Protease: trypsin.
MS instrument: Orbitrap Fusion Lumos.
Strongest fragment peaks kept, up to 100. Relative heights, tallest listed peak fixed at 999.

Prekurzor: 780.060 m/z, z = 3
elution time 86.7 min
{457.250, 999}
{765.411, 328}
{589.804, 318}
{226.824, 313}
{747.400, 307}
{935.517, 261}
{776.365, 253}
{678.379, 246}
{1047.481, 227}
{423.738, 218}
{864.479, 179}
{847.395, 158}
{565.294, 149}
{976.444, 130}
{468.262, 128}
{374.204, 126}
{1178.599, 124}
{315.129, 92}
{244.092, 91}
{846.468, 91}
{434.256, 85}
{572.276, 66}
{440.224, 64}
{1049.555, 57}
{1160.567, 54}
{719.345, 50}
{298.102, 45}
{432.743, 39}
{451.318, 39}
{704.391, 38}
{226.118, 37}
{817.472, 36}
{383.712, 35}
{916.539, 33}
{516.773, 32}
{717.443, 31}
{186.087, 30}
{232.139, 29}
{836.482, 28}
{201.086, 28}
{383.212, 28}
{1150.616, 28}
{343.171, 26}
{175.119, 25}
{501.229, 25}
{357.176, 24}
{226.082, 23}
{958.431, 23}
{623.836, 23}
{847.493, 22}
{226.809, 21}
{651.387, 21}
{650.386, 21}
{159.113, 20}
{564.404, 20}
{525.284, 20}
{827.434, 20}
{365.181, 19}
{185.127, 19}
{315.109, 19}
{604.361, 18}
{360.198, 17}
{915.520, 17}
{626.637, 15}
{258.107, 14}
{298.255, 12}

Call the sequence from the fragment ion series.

The neutral mass of the precursor (m/z 780.060, 3+) is 2337.158 Da.

y fragments, read from the C-terminus, starting with one water and one proton (19.018):
y1 175.119: +156.101 = R
y2 232.139: +57.020 = G
y3 360.198: +128.059 = Q
y4 457.250: +97.052 = P
y5 572.276: +115.026 = D
y6 719.345: +147.069 = F
y7 776.365: +57.020 = G
y8 847.395: +71.030 = A
y9 976.444: +129.049 = E
y10 1047.481: +71.037 = A
y11 1160.567: +113.086 = L/I
Mass difference, last y ion to MH+: 1177.60 = a gap of unknown composition

Beginning at a proton (1.007), read the b ions from the N-terminus:
b1 434.256: +433.249 = E with the terminal +304.21
b2 565.294: +131.038 = M
b3 678.379: +113.085 = L/I
b4 765.411: +87.032 = S
b5 864.479: +99.068 = V
b6 935.517: +71.038 = A
b7 1049.555: +114.038 = N
b8 1178.599: +129.044 = E

Matched to [TMTpro]-EMISVANEIAEAGFDPQGR, 2337.160 Da calc. Telling L from I takes more than these masses.

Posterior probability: 99%
Assignments: 175.119 y1; 185.127 internal-IA; 186.087 internal-AN; 201.086 internal-AE; 226.082 internal-NE-18; 226.118 internal-PQ; 232.139 y2; 244.092 internal-NE; 258.107 internal-EAG; 315.129 internal-ANE; 343.171 y3-17; 357.176 internal-NEI; 360.198 y3; 434.256 b1; 440.224 y4-17; 457.250 y4; 565.294 b2; 572.276 y5; 650.386 a3; 678.379 b3; 719.345 y6; 747.400 b4-18; 765.411 b4; 776.365 y7; 836.482 a5; 846.468 b5-18; 847.395 y8; 864.479 b5; 935.517 b6; 958.431 y9-18; 976.444 y9; 1047.481 y10; 1049.555 b7; 1160.567 y11; 1178.599 b8